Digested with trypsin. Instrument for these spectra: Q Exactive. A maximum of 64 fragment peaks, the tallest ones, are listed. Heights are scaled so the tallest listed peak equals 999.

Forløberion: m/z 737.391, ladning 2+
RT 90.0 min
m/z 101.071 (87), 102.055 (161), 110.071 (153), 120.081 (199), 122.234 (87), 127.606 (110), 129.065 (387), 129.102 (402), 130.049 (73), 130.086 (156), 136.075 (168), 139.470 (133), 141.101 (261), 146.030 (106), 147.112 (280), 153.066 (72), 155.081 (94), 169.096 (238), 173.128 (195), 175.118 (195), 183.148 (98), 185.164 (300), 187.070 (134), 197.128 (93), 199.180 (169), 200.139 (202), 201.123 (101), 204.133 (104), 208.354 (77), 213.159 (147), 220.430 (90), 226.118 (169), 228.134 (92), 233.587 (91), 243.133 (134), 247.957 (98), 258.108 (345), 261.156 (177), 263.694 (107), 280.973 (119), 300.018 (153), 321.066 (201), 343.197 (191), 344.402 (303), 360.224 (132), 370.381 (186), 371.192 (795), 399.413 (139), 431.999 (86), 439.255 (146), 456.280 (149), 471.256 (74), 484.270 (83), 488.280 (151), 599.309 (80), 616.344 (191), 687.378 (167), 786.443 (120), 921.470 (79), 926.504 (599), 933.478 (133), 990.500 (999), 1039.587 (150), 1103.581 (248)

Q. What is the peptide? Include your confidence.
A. AGELIGM[Oxidation]VAQQVGGK
Reliability: secure, 99%

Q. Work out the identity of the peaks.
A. y10 (990.500), b4 (371.192), y10-CH4SO (926.504), y1-H2O (129.102), b2 (129.065), b3 (258.108), y1 (147.112), y11 (1103.581), int(QV-CO) (200.139), y6 (616.344), y4-NH3 (343.197), y3 (261.156), y7 (687.378), E immonium (102.055), y1-NH3 (130.086), y5 (488.280), y11-CH4SO (1039.587), a5 (456.280), int(GE) (187.070), int(EL) (243.133), y9 (933.478), y4 (360.224), y8 (786.443), y2 (204.133), int(QV) (228.134), a2 (101.071), b5 (484.270), y6-NH3 (599.309), y5-NH3 (471.256)

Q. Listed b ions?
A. b2, b3, b4 and b5.

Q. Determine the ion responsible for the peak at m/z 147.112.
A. m/z 147.112 is due to y1, that is, the last residue (K), charge 1+.

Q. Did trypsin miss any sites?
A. None present.